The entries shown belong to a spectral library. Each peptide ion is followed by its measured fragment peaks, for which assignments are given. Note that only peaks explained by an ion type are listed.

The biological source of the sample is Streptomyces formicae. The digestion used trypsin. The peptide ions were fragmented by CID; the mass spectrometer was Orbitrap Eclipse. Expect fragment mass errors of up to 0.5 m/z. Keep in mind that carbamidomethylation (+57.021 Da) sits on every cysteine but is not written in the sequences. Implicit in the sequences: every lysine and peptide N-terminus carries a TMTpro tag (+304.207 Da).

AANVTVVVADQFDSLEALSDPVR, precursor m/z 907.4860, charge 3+
(371.24, 59) y(3)
(372.24, 16) y(3) iso1
(486.28, 63) y(4)
(487.26, 18) y(4) iso1
(573.31, 100) y(5)
(574.34, 34) y(5) iso1
(686.44, 33) y(6)
(687.39, 19) y(6) iso1
(757.46, 31) y(7)
(758.47, 16) y(7) iso1
(760.43, 31) b(12)++
(860.50, 44) b(6)
(886.47, 27) y(8)
(959.59, 38) b(7)
(960.61, 24) b(7) iso1
(982.99, 22) b(16)++
(1018.49, 76) b(17)++
(1058.62, 42) b(8)
(1059.64, 25) b(8) iso1
(1074.60, 49) b(18)++
(1118.09, 35) b(19)++
(1129.70, 22) b(9)
Posterior probability: 99%